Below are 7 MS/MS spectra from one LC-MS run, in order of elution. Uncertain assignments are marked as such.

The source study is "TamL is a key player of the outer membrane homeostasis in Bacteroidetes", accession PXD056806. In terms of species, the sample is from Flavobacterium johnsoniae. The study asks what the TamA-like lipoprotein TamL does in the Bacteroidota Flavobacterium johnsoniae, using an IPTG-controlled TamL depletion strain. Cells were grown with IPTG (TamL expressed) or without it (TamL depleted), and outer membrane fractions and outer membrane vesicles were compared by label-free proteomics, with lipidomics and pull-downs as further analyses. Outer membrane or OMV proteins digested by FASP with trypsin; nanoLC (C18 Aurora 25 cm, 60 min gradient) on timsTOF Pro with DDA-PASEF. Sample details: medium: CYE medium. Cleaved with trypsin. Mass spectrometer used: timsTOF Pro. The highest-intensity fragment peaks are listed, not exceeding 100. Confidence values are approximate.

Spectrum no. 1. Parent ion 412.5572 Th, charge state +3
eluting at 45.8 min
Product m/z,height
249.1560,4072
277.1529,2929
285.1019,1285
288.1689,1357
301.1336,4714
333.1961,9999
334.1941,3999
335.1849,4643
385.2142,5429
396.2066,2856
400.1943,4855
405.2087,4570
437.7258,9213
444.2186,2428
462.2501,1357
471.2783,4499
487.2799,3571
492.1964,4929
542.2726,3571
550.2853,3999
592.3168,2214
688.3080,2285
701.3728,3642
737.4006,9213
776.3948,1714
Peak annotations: [(333.1961, "y2+ +WK"), (737.4006, "y5+ +YIQ"), (437.7258, "y6++ +H"), (444.2186, "y3-NH3+"), (542.2726, "int HYIQ")]
Proposed peptides:
#1 VVYHYIQWK (90%)

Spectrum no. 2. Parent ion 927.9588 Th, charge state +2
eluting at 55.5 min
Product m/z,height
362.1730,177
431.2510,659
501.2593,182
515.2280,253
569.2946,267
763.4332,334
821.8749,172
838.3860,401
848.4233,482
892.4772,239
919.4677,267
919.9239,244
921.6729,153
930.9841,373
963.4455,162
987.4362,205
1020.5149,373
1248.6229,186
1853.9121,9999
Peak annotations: [(763.4332, "y7+"), (892.4772, "y8+ +E"), (848.4233, "b7+"), (963.4455, "b8+ +D")]
Proposed peptides:
#1 KDINTEFDETPYALAK (60%)
#2 other (40%)

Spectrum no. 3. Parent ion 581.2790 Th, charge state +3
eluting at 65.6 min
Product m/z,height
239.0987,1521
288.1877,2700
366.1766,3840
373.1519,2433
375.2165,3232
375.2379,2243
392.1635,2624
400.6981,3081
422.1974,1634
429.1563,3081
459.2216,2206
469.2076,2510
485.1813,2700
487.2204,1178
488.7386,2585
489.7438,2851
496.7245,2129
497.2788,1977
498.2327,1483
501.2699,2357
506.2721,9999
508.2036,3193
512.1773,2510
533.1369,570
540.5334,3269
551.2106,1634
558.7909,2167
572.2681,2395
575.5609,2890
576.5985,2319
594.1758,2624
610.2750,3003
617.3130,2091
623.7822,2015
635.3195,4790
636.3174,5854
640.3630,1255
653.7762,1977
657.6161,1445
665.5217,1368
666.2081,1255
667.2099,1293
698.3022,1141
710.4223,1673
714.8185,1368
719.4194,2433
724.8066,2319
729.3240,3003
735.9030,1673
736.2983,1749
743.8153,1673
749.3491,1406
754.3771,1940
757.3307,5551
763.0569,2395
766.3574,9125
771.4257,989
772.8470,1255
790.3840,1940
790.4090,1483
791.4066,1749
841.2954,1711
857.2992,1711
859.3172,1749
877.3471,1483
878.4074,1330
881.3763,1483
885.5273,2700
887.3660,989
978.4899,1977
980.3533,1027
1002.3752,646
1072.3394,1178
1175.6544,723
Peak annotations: [(375.2379, "y3+ +ISR"), (506.2721, "y4+ +M"), (635.3195, "y5+ +E"), (766.3574, "y6+ +M"), (729.3240, "y12++"), (501.2699, "b5+"), (790.3840, "b8+ +TTS"), (488.7386, "b9++ +W"), (617.3130, "y5-H2O+"), (610.2750, "b11-NH3++")]
Proposed peptides:
#1 VGKTDTTSWMEMISR (99%)

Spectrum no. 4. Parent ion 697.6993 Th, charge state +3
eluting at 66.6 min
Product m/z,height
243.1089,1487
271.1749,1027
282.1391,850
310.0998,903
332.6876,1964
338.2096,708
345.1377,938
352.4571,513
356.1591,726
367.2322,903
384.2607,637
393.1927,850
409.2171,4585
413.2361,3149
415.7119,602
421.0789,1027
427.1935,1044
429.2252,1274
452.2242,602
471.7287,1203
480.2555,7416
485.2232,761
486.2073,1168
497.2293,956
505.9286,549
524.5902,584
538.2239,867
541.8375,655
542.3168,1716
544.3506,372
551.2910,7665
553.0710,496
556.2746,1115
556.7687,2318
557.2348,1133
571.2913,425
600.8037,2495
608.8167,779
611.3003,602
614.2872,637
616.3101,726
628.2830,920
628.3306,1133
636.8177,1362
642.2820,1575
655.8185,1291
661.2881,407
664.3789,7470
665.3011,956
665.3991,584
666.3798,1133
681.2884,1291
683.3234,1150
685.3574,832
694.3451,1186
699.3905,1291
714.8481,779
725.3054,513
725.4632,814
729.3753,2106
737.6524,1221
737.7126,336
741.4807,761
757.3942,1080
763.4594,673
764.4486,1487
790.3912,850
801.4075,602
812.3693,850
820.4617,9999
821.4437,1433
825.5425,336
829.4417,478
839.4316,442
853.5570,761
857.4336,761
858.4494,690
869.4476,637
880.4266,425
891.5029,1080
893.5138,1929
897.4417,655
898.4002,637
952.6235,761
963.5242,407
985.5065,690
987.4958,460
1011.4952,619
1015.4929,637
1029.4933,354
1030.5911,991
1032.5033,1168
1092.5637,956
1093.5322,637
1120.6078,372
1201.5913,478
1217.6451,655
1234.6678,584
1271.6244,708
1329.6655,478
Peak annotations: [(409.2171, "y3+ +AYR"), (480.2555, "y4+ +A"), (551.2910, "y5+ +A"), (664.3789, "y6+ +I"), (332.6876, "y6++"), (763.4594, "y7+ +V"), (820.4617, "y8+ +G"), (891.5029, "y9+ +A"), (1120.6078, "y12+ +TGA"), (1234.6678, "y14+ +GG"), (413.2361, "b4+"), (628.3306, "b6+ +SQ"), (729.3753, "b7+ +T"), (857.4336, "b9+ +GA"), (1271.6244, "b15+"), (1217.6451, "y14-NH3+"), (608.8167, "y14-H2O++"), (611.3003, "b6-NH3+"), (839.4316, "b9-H2O+"), (897.4417, "b10-NH3+"), (829.4417, "a9+"), (243.1089, "int GAGG")]
Proposed peptides:
#1 EGIISQTGAGGTGAAGVIAAAYR (99%)

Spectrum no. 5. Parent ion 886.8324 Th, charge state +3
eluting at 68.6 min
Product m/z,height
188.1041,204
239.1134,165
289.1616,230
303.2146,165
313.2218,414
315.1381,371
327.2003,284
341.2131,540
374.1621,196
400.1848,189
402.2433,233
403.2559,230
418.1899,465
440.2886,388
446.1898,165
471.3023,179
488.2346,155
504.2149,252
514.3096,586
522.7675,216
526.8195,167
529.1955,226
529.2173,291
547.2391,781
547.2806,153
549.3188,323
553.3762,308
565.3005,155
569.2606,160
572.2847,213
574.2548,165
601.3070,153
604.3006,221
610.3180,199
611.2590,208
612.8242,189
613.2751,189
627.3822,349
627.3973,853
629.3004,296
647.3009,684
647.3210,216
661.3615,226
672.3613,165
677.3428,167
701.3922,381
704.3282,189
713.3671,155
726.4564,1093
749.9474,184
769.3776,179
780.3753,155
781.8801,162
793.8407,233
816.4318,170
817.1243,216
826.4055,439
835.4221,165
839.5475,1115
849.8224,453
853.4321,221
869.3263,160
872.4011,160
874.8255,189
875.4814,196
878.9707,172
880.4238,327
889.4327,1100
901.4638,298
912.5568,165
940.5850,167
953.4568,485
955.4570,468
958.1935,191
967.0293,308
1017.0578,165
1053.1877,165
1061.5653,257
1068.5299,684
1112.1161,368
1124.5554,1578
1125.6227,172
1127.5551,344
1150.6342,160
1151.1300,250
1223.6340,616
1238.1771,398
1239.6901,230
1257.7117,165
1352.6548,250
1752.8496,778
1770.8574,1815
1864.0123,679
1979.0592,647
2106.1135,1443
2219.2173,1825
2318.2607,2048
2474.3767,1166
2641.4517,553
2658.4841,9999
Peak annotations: [(303.2146, "y2+ +KR"), (514.3096, "y4+ +PN"), (627.3973, "y5+ +L"), (726.4564, "y6+ +V"), (839.5475, "y7+ +I"), (940.5850, "y8+ +T"), (1257.7117, "y11+ +SET"), (749.9474, "y13++ +KL"), (1864.0123, "y16+ +YSD"), (2106.1135, "y18+ +QN"), (2219.2173, "y19+ +I"), (2318.2607, "y20+ +V"), (2474.3767, "y22+ +GV"), (341.2131, "b4+"), (440.2886, "b5+ +V"), (553.3762, "b6+ +I"), (701.3922, "b13++"), (967.0293, "b18++"), (1239.6901, "y11-H2O+"), (1150.6342, "y20-H2O++"), (1151.1300, "y20-NH3++"), (901.4638, "b17-H2O++"), (313.2218, "a4+"), (2658.4841, "parent+"), (327.2003, "int AGVV")]
Proposed peptides:
#1 IAGVVIQNYSDKLSETTIVLPNKR (99%)

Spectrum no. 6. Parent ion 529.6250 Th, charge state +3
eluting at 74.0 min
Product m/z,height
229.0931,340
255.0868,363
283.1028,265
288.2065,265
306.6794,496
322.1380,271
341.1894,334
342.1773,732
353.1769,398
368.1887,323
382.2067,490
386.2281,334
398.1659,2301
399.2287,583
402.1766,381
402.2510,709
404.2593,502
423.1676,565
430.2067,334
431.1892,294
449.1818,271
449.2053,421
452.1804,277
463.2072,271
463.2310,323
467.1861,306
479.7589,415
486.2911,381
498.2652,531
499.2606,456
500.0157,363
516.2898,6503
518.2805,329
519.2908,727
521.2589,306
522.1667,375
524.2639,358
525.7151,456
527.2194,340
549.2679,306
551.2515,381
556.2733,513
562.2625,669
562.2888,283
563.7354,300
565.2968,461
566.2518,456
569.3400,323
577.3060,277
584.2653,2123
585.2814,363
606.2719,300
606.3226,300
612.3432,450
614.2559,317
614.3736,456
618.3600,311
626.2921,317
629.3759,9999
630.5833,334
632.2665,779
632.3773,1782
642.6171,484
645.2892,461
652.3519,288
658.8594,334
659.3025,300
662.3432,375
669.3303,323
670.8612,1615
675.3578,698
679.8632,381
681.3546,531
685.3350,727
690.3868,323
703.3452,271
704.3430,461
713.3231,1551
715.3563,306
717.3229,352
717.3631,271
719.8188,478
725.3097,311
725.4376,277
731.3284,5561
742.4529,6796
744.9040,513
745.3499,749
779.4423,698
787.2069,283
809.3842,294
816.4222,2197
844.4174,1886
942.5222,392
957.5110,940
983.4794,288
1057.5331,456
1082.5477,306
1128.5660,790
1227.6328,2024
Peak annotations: [(404.2593, "y3+ +TRK"), (519.2908, "y4+ +D"), (632.3773, "y5+ +I"), (779.4423, "y6+ +F"), (942.5222, "y7+ +Y"), (1057.5331, "y8+ +D"), (1128.5660, "y9+ +A"), (1227.6328, "y10+ +V"), (670.8612, "y11++ +I"), (614.3736, "y5-H2O+"), (556.2733, "y9-NH3++"), (662.3432, "y11-NH3++")]
Proposed peptides:
#1 VFIVADYFIDTRK (90%)
Likely also present: VPGQDSFIILNNIR, 3+, precursor 529.29. Ions: b4+ 382.2067, y4+ 516.2898, b6+ 584.2653, y5+ 629.3759, y6+ 742.4529, b8+ 844.4174, b9+ 957.5110

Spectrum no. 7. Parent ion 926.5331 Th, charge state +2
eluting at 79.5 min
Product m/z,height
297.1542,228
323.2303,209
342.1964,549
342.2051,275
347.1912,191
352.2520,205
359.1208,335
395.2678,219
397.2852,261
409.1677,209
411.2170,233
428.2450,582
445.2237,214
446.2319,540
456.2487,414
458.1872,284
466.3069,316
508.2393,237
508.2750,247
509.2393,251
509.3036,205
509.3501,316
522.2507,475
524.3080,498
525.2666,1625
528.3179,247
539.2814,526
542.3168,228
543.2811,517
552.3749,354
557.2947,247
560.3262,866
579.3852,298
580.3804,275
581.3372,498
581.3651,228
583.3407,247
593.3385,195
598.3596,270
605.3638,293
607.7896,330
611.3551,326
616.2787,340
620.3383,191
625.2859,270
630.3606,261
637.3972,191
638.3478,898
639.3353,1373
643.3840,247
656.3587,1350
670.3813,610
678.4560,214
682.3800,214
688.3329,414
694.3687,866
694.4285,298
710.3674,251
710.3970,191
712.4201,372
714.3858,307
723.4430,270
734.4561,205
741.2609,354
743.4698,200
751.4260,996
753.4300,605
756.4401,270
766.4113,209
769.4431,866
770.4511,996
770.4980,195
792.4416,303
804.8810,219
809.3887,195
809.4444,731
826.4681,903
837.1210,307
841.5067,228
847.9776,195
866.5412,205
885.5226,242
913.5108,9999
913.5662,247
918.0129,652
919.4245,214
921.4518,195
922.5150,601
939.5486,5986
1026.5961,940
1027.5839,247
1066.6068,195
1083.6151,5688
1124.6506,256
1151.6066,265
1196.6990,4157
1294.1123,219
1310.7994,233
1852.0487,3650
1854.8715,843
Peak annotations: [(446.2319, "y4+"), (913.5108, "y9+"), (1026.5961, "y10+ +L"), (1083.6151, "y11+ +G"), (542.3168, "y11++"), (1196.6990, "y12+ +L"), (342.2051, "b3+ +LVE"), (456.2487, "b4+ +N"), (543.2811, "b5+ +S"), (656.3587, "b6+ +L"), (769.4431, "b7+ +L"), (826.4681, "b8+ +G"), (939.5486, "b9+ +L"), (1066.6068, "y11-NH3+"), (525.2666, "b5-H2O+"), (638.3478, "b6-H2O+"), (639.3353, "b6-NH3+"), (751.4260, "b7-H2O+"), (809.4444, "b8-NH3+"), (922.5150, "b9-NH3+"), (918.0129, "parent-NH3++"), (1852.0487, "parent+")]
Proposed peptides:
#1 LVENSLLGLPSGLIEAAR (90%)